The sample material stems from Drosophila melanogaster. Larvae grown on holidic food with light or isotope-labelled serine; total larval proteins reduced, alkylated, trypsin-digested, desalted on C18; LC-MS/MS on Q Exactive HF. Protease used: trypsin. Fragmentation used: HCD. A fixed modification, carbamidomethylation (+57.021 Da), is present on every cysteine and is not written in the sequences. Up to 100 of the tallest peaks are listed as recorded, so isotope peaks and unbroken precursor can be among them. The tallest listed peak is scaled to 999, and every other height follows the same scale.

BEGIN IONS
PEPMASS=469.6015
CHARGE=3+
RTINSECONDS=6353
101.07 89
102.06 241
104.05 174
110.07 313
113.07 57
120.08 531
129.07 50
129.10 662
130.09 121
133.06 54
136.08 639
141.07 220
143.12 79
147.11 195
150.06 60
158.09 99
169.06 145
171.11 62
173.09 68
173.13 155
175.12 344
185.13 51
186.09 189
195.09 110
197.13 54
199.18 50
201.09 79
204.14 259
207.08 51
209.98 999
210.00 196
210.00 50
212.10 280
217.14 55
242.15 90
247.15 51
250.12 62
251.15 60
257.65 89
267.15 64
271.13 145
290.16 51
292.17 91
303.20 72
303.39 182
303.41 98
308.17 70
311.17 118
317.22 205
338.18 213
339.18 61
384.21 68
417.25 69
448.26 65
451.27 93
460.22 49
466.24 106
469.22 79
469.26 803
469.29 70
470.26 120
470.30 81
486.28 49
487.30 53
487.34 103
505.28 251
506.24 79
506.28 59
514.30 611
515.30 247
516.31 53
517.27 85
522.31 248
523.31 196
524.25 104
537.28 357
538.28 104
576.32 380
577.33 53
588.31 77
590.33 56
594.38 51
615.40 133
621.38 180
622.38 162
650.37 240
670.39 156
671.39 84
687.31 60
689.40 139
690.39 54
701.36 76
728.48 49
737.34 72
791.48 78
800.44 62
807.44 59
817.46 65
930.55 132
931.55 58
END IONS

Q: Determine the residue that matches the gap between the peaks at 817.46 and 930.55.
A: gap=113.09; residue=leucine or isoleucine (L/I); residue mass=113.08

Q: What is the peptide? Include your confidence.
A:
1. ANYKLQLAGMLGK (0.99)

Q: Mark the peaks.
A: {"101.07": "imm Q", "104.05": "imm M", "129.10": "y1-H2O", "130.09": "y1-NH3", "136.08": "imm Y", "147.11": "y1", "158.09": "a2", "169.06": "b2-NH3", "186.09": "b2", "204.14": "y2", "242.15": "LAG internal", "317.22": "y3", "448.26": "y4", "460.22": "b4-NH3", "505.28": "y5", "506.28": "y5 13C", "537.28": "b10-NH3++", "576.32": "y6", "577.33": "y6 13C", "590.33": "b5", "689.40": "y7", "701.36": "b6-NH3", "800.44": "y8-NH3", "817.46": "y8", "930.55": "y9", "931.55": "y9 13C"}
Apparently also in the isolation window: SLHIAVIGVPNVGK, charge 3, m/z 468.62; its peaks: y3 303.20, b3 338.18, y4 417.25, b4 451.27, y5 514.30, b5 522.31, b6 621.38, y7 670.39, b8 791.48